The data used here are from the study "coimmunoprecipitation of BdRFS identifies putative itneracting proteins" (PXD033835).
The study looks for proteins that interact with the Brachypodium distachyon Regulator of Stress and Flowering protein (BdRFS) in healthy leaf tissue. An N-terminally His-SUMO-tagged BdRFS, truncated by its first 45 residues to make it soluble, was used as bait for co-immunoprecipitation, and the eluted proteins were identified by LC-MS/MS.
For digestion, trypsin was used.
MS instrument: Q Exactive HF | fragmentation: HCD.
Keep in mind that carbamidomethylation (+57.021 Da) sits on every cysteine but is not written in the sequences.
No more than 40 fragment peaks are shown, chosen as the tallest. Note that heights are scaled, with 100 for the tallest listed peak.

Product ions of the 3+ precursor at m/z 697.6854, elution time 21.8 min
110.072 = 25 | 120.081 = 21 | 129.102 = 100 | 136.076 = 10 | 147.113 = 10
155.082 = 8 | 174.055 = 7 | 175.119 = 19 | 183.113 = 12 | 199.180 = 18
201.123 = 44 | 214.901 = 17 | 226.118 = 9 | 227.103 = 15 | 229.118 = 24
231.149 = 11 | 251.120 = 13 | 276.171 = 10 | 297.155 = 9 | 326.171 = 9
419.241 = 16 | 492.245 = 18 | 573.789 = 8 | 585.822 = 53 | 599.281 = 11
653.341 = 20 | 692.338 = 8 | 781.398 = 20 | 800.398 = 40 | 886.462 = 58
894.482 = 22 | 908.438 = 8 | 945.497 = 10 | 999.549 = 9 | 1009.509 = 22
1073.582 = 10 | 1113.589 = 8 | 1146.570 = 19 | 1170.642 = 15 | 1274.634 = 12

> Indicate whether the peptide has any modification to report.
No, none to report.

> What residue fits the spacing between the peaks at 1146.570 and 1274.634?
Measured gap 128.064 versus residue mass 128.059: a match to glutamine (Q).

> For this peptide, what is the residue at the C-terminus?
Arginine, i.e. R.

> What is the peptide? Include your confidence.
KFTDPEVQHDIQSFPFR, very strong, 99%

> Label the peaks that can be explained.
110.072 Imm-H, 120.081 Imm-F, 175.119 y1, 276.171 b2, 326.171 int(PEV), 419.241 y3, 492.245 b4, 573.789 y9^2+, 599.281 b10^2+, 653.341 y5, 781.398 y6, 800.398 y13^2+, 894.482 y7, 908.438 y15^2+, 1009.509 y8, 1146.570 y9, 1274.634 y10